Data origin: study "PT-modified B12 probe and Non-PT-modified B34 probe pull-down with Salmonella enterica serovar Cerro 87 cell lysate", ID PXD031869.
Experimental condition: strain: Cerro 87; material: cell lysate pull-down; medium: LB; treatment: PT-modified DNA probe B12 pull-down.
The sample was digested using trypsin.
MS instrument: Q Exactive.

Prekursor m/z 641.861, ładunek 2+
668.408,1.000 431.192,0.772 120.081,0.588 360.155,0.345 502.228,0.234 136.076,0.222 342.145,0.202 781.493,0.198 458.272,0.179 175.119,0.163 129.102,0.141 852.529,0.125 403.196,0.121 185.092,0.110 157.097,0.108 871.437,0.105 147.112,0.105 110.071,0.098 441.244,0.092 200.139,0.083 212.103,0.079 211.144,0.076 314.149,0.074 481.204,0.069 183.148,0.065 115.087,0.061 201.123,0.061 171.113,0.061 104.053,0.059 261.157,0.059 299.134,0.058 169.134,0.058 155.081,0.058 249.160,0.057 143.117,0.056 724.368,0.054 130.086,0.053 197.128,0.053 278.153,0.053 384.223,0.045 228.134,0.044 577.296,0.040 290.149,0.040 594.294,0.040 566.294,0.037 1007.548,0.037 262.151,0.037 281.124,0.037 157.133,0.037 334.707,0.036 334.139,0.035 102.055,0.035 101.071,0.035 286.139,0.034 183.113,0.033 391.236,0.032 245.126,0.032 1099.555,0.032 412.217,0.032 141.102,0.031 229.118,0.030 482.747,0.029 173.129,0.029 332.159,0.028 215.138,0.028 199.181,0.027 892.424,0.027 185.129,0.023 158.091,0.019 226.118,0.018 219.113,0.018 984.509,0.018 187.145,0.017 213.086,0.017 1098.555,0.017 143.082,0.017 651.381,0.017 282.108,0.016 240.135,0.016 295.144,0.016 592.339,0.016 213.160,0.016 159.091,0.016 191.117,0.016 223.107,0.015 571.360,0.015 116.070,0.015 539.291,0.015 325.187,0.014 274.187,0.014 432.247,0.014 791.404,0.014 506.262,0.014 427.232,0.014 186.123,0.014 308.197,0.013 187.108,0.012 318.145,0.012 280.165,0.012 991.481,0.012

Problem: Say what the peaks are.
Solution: {"175.119": "y1 +R", "262.151": "y2 +S", "458.272": "y4 +PV", "571.360": "y5 +L", "668.408": "y6 +P", "334.707": "y6 2+", "781.493": "y7 +L", "852.529": "y8 +A", "213.086": "b2 +[Gln->pyro-Glu]-QT", "360.155": "b3 +F", "431.192": "b4 +A", "502.228": "b5 +A", "158.091": "y1-NH3", "245.126": "y2-NH3", "441.244": "y4-NH3", "651.381": "y6-NH3", "342.145": "b3-H2O", "185.092": "a2", "332.159": "a3", "403.196": "a4", "115.087": "int. AA-CO", "143.082": "int. AA", "157.133": "int. AL-CO", "169.134": "int. PV-CO", "183.148": "int. LP-CO", "185.129": "int. AL", "187.108": "int. VS", "191.117": "int. FA-CO", "197.128": "int. PV", "211.144": "int. LP", "219.113": "int. FA", "290.149": "int. FAA", "308.197": "int. PLP", "101.071": "imm Q", "120.081": "imm F"}

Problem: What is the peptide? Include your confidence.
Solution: [Gln->pyro-Glu]-QTFAALPLPVSR
Confidence: 99%

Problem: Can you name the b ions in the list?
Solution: b2, b3, b4 and b5.

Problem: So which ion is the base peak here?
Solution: What appears at m/z 668.408 is y6, namely the last 6 residues (PLPVSR), charge 1+.

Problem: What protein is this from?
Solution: DNA 3'-5' helicase (helD, A0A2T9Q607), residues 134 to 145 (shared; other genes: 6).